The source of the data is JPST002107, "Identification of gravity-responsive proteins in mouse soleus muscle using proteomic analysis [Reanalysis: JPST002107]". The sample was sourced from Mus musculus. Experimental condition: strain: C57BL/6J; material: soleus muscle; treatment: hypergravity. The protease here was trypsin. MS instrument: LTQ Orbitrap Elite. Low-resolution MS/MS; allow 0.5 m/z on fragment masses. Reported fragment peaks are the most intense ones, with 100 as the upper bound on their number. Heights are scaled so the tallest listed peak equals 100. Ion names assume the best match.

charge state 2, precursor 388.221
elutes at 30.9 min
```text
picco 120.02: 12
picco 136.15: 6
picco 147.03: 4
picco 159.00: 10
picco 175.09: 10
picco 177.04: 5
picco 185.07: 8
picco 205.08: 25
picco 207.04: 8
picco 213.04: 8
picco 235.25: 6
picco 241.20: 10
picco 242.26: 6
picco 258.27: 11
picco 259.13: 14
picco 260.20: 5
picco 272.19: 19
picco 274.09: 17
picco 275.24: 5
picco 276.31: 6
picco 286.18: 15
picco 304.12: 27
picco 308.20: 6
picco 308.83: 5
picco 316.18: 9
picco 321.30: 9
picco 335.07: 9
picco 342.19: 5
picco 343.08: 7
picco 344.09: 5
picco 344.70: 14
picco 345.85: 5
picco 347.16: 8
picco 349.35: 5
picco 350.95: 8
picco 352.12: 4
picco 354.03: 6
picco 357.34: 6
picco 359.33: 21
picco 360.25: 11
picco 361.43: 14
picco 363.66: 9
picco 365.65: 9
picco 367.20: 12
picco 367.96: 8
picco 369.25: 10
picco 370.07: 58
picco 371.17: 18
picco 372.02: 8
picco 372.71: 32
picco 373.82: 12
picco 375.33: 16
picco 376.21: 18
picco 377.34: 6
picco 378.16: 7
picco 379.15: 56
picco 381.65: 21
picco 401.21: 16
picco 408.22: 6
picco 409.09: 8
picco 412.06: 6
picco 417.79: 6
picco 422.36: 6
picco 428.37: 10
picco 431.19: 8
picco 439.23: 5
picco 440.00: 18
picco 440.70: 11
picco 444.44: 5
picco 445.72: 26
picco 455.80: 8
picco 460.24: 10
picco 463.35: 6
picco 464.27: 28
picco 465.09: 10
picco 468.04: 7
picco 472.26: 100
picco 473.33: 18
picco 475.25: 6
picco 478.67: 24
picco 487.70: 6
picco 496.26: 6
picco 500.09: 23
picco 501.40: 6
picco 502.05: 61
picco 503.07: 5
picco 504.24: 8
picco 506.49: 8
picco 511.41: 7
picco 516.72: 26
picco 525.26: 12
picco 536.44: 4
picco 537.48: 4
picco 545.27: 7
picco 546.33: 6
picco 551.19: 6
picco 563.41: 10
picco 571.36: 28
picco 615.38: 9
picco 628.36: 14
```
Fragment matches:
147.03	y1
375.33	y3
472.26	y4
571.36	y5
628.36	y6
205.08	b2
304.12	b3
401.21	b4
259.13	y2-17
177.04	a2
286.18	b3-18 or y5(2+)
379.15	prec-18(2+)
473.33	y4 isotope
Hits:
1) FGVPVEK, probability 99%
Modified residues: none
Molecular formula: C37H58N8O10
Matched intensity: 26%
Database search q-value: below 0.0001
Source protein: DNA topoisomerase I, mitochondrial (Top1mt, Q8R4U6)
Observed mass: 774.427 Da
Residues whose order the peaks leave open: V5-E6